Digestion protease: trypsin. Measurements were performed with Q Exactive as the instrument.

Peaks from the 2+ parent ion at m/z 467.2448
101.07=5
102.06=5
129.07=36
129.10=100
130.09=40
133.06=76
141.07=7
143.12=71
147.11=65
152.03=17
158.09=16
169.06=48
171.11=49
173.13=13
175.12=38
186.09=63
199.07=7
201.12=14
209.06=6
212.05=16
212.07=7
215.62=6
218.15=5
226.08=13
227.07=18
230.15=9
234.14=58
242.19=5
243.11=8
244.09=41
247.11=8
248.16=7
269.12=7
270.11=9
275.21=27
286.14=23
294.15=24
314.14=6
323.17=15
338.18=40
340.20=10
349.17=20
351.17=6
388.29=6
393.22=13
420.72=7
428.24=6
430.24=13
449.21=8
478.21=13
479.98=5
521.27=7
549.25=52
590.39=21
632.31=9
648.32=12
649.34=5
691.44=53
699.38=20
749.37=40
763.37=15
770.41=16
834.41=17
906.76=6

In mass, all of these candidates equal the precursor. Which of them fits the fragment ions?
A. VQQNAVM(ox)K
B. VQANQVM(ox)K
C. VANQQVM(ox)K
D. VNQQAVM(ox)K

The answer is VANQQVM(ox)K, option C.

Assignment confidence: firm
Peaks accounted for: 147.11: y1, 294.15: y2, 393.22: y3, 521.27: y4, 649.34: y5, 763.37: y6, 834.41: y7, 171.11: b2, 129.10: y1-H2O, 130.09: y1-NH3, 230.15: y2-CH4SO, 632.31: y5-NH3, 770.41: y7-CH4SO, 143.12: a2, 101.07: imm. Q